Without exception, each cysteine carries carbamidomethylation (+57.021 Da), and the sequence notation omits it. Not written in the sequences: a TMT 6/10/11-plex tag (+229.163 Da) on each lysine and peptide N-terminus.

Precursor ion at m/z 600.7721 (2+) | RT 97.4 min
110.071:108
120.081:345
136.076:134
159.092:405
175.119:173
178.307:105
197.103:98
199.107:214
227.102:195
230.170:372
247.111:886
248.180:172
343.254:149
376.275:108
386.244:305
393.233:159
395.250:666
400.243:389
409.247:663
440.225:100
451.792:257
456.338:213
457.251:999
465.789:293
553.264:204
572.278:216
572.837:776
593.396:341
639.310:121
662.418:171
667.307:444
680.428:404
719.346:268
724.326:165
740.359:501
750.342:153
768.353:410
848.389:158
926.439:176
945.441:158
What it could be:
1) YCNTWPM, 95%
PTMs: only the fixed ones
Error: -0.8 ppm
Backbone bonds with an ion: 5 of 6
Protein match: Sorbitol dehydrogenase (Sord, Q64442)
Protein positions: 300-306
Species: Mus musculus
Specificity: one end was not made by the enzyme
Annotation: 136.076 is imm Y, 159.092 is imm W, 230.170 is intact tag, 247.111 is y2, 393.233 is b1, 553.264 is b2, 639.310 is a3, 667.307 is b3, 740.359 is a4, 750.342 is b4-H2O, 768.353 is b4

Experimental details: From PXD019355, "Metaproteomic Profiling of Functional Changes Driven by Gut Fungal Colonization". Sample origin: Mus musculus. Sample details: material: jejunal tissue. Protease for the digest: trypsin. MS2 spectra: HCD, acquired on Orbitrap Fusion Lumos.